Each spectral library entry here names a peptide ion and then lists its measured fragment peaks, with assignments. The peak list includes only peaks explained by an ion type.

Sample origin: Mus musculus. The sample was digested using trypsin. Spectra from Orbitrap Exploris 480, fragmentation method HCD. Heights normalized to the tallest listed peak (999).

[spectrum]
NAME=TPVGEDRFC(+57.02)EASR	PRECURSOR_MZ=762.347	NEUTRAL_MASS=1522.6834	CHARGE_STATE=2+
m/z  intensidade  atribuição
120.080  168  imm. F
171.112  174  a2
175.119  999  y1
199.106  205  b2
333.187  317  y3
463.217  614  y7^2
520.733  300  y8^2
663.289  150  y11^2
703.312  244  y12-NH3^2
711.823  265  y12^2
753.348  992  precursor-H2O^2
753.838  851  precursor-NH3^2
769.327  267  y6
1191.495  147  b10
1209.489  500  y10-NH3
1308.548  184  y11-NH3
1349.581  157  b12
Conf.: 99%

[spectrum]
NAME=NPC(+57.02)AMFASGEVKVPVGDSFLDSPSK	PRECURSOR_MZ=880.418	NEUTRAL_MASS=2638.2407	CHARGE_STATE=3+
m/z  intensidade  atribuição
120.080  227  imm. F
129.102  766  y1-H2O
133.043  163  imm. C(cam)
147.113  133  y1
212.103  78  b2
329.127  91  int PC(+57.02)A
331.197  161  y3
355.108  110  b3-NH3
372.131  93  b3
418.229  164  y4
426.140  119  b4-NH3
443.169  101  b4
533.262  88  y5
624.808  132  y12^2
646.334  71  y6
1052.485  214  y10
1134.565  85  y22^2
1151.560  94  y11
1230.599  77  y12-H2O
1248.609  999  y12
1347.688  159  y13
Conf.: 99%

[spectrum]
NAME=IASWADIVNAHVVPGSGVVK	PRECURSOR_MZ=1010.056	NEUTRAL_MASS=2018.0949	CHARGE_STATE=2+
m/z  intensidade  atribuição
110.071  78  imm. H
129.102  213  y1-H2O
130.086  56  y1-NH3
147.113  125  y1
157.133  65  a2
159.091  193  imm. W
185.128  106  b2
246.125  66  int SW-CO
246.181  135  y2
272.160  95  b3
274.118  96  int SW
299.134  65  int PGSG
345.155  66  int ASW
373.150  62  int WAD
398.202  137  int PGSGV
416.192  78  int ASWA
422.216  67  int VNAH
430.242  53  a4
440.227  58  b4-H2O
458.239  48  b4
460.181  95  int SWAD
497.271  128  int PGSGVV
625.369  55  y7-H2O
643.376  999  y7
742.445  307  y8
841.514  113  y9
978.573  174  y10
1049.608  90  y11
1163.651  195  y12
1178.594  111  b11
1262.720  170  y13
1277.665  117  b12
1375.814  52  y14
1376.742  194  b13
1490.828  76  y15
1561.867  57  y16
Conf.: 99%

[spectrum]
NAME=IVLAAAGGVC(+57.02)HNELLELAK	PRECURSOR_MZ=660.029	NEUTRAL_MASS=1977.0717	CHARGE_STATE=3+
m/z  intensidade  atribuição
110.071  323  imm. H
129.066  64  int AG
129.102  396  y1-H2O
130.086  211  y1-NH3
143.081  66  int AA
147.113  361  y1
157.133  170  int LA-CO
185.130  242  int LA
185.164  999  a2
200.139  56  y2-H2O
201.123  83  y2-NH3
213.159  635  b2
218.150  246  y2
243.134  61  int EL
244.092  130  int NE
256.165  159  int LAA
284.197  66  int VLA
326.244  103  b3
331.233  144  y3
460.276  105  y4
573.365  56  y5
720.367  122  y13^2
755.888  103  y14^2
791.406  130  y15^2
791.906  140  y15^2 isotope
826.923  88  y16^2
827.427  128  y16^2 isotope
929.533  87  y8
1066.590  96  y9
1226.622  100  y10
Conf.: 99%